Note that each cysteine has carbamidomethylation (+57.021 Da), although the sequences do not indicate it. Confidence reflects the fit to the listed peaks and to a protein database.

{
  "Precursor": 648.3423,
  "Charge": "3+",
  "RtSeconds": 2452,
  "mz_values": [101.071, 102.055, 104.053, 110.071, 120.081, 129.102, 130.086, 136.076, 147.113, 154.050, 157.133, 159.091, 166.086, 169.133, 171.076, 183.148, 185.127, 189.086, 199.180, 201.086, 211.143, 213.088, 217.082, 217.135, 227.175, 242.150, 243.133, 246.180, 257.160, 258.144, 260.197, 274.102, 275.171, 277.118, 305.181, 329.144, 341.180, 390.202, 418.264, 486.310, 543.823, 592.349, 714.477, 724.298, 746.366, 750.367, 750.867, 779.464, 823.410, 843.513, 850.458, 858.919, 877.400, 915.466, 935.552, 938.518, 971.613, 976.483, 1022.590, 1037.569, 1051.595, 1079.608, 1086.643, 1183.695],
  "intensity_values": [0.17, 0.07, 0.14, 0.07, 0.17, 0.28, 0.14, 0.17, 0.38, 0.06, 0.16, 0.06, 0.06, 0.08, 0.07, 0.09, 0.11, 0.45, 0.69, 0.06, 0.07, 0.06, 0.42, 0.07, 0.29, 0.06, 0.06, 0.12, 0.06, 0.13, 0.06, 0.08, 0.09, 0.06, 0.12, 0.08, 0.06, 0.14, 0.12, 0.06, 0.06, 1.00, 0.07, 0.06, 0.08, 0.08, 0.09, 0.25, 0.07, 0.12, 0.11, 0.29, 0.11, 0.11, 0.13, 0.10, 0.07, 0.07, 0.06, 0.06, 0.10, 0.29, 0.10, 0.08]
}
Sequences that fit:
- ILAEQWSHQGIEYLQK (confidence 90%)
Precursor error: +5.2 ppm
Bond coverage: 5 of 15
Precursor neutral mass: 1942.005 Da
Assignments: {"a2": 199.180, "y1": 147.113, "y14(2+)": 858.919, "b2": 227.175, "y1-H2O": 129.102, "imm. Y": 136.076, "imm. Q": 101.071, "y1-NH3": 130.086, "y2-NH3": 258.144, "y7": 850.458, "y15(2+)": 915.466, "y2": 275.171, "y12-NH3(2+) 13C": 750.867, "internal-AEQ": 329.144, "y12-NH3(2+)": 750.367, "imm. H": 110.071, "imm. E": 102.055, "imm. W": 159.091, "y2-H2O": 257.160}
Likely interfering peptide: IPDKEILEIVK (2+), giving b2 211.143, y2 246.180, y6 714.477, y7 843.513, b8 938.518, y8 971.613, b9 1051.595, y9 1086.643, y10 1183.695

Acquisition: Derived from Arabidopsis thaliana. Cleavage enzyme: trypsin. The instrument in this experiment was LTQ; ions were fragmented by HCD.